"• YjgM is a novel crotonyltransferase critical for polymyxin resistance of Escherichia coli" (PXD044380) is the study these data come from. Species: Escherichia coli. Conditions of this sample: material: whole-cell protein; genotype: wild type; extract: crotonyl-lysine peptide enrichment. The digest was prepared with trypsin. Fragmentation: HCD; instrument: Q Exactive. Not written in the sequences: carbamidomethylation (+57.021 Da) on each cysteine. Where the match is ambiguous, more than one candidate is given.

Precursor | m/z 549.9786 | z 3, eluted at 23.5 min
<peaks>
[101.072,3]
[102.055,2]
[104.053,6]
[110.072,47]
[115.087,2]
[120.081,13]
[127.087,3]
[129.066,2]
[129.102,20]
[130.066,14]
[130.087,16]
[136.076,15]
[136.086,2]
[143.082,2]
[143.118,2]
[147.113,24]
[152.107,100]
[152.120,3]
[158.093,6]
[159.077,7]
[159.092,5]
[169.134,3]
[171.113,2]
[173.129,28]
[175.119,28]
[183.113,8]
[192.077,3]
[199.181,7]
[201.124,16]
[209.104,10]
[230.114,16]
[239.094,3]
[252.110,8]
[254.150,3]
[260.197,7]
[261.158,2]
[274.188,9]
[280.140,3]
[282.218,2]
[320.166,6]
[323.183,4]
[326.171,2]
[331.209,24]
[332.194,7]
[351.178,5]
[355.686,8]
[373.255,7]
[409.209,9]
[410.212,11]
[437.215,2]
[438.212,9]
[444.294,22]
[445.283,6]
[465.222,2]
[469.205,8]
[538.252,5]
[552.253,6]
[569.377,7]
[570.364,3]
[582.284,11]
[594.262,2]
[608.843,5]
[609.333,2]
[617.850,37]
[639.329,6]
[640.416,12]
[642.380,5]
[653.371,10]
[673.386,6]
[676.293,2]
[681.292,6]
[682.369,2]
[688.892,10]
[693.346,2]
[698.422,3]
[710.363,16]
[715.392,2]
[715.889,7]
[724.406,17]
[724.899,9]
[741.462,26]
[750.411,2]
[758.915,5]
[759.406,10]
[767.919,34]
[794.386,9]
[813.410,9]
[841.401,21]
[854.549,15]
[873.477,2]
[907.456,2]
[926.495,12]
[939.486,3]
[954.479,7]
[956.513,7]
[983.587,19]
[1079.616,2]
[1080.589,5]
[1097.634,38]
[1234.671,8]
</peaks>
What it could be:
1) ISAAAHNELTK[+68.0262]LGVR - 99%
Modifications: crotonylation on K11 | Mass error: +2.2 ppm | Explained intensity: 50% | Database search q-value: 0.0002 | Protein match: Type II NADH:quinone oxidoreductase (ndh, P00393) | Location: 228-242 | Residues whose order the peaks leave open: none
Fragment ions: 175.119: y1+; 274.188: y2+; 331.209: y3+; 444.294: y4+; 640.416: y5+; 741.462: y6+; 854.549: y7+; 983.587: y8+; 1097.634: y9+; 617.850: y10++; 653.371: y11++; 688.892: y12++; 724.406: y13++; 767.919: y14++; 201.124: b2+; 794.386: b8+; 907.456: b9+; 158.093: y1-NH3+; 1079.616: y9-H2O+; 608.843: y10-H2O++; 609.333: y10-NH3++; 715.392: y13-H2O++; 715.889: y13-NH3++; 758.915: y14-H2O++; 759.406: y14-NH3++; 183.113: b2-H2O+; 254.150: b3-H2O+; 173.129: a2+; 115.087: internal-AA-CO; 143.082: internal-AA; 143.118: internal-LG-CO; 159.077: internal-SA; 171.113: internal-LG; 209.104: internal-AH; 230.114: internal-SAA; 252.110: internal-HN; 280.140: internal-AAH; 351.178: internal-AAAH; 102.055: Imm-E; 110.072: Imm-H